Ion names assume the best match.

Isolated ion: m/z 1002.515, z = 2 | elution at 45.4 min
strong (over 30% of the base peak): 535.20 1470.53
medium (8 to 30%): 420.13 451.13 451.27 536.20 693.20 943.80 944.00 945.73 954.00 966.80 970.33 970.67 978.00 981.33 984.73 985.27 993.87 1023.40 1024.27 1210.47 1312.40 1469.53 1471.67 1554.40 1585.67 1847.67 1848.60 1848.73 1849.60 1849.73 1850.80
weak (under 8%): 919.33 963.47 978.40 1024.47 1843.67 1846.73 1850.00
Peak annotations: y1 +K[+304.2071] = 451.13, y2 +K[+114.0317] = 693.20, y5 +SEN = 1023.40, y8 +PYW = 1469.53, b1 +[+304.2071]-D = 420.13, b2 +D = 535.20, b5 +PYW = 981.33, y4-NH3 = 919.33, b5-H2O = 963.47, b2 M+1 = 536.20
Shortlist:
#1 [+304.2071]-DDPYWSENK[+114.0317]K[+304.2071], strong
Modifications: a TMTpro tag on the N-terminus, glutarylation on K9 and a TMTpro tag on K10
Molecular formula: C78[13C]14H136N16[15N]4O29
Calculated mass: 2003.0133 Da
Explained intensity: 30%
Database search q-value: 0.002
Protein's organism: Homo sapiens
Observed mass: 2003.015 Da
Order taken from the database: P3-W5, S6-N8

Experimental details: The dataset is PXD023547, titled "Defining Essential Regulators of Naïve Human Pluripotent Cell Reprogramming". Species of origin: Homo sapiens. Experimental condition: material: pluripotent stem cell chromatin; extract: anti-PCGF3+5 chromatin immunoprecipitation (RIME). Protease for the digest: trypsin. MS instrument: Orbitrap Fusion Lumos | fragmentation: CID. The fragment scans are low resolution (about ±0.5 m/z).